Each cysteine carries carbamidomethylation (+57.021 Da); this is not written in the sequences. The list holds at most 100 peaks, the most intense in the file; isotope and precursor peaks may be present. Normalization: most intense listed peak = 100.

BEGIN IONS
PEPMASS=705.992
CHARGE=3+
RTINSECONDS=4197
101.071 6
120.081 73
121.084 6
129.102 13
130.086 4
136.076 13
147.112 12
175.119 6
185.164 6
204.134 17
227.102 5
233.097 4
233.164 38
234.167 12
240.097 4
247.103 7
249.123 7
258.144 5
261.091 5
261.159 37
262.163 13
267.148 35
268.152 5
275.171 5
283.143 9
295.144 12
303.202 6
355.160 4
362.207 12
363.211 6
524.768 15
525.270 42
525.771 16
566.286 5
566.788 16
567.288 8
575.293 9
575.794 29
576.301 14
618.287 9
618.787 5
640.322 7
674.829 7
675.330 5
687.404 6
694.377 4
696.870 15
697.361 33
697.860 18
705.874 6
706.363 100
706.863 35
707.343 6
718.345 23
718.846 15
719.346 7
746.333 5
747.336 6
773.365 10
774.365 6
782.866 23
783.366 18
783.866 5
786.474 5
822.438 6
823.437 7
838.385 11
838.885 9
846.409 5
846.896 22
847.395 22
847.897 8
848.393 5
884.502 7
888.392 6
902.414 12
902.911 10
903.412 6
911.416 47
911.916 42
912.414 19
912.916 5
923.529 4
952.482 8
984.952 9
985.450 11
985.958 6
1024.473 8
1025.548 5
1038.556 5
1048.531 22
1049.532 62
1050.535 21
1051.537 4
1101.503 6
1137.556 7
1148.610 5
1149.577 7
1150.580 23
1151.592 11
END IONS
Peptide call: FFEQESLTEDEMREGIR
Estimated probability: 0.99
Runners-up: none
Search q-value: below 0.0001
Matched peaks: 175.119 is y1 | 618.287 is y10^2 | 674.829 is y11^2 | 718.345 is y12^2 | 782.866 is y13^2 | 846.896 is y14^2 | 911.416 is y15^2 | 984.952 is y16^2 | 295.144 is b2 | 838.385 is y14-NH3^2 | 902.414 is y15-H2O^2 | 267.148 is a2 | 101.071 is imm. Q | 120.081 is imm. F | 121.084 is imm. F 13C | 268.152 is a2 13C | 618.787 is y10^2 13C | 675.330 is y11^2 13C | 718.846 is y12^2 13C | 719.346 is y12^2 13C2 | 783.366 is y13^2 13C | 783.866 is y13^2 13C2 | 838.885 is y14-NH3^2 13C | 847.395 is y14^2 13C | 847.897 is y14^2 13C2 | 848.393 is y14^2 13C3 | 902.911 is y15-H2O^2 13C | 903.412 is y15-H2O^2 13C2 | 911.916 is y15^2 13C | 912.414 is y15^2 13C2 | 912.916 is y15^2 13C3 | 985.450 is y16^2 13C | 985.958 is y16^2 13C2
Likely interfering peptide: LFTPEQYEVVGK (2+), giving 147.112 is y1 | 204.134 is y2 | 261.159 is b2 | 303.202 is y3 | 362.207 is b3 | 694.377 is y6 | 822.438 is y7 | 1048.531 is y9 | 1149.577 is y10

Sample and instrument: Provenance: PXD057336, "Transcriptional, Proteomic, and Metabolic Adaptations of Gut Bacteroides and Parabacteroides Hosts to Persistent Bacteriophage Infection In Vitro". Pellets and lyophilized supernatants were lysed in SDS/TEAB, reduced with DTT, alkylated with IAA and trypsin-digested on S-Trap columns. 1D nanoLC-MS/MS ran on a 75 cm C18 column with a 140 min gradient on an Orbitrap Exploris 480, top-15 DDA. Digestion: trypsin. Spectra were recorded on Orbitrap Exploris 480 using HCD fragmentation.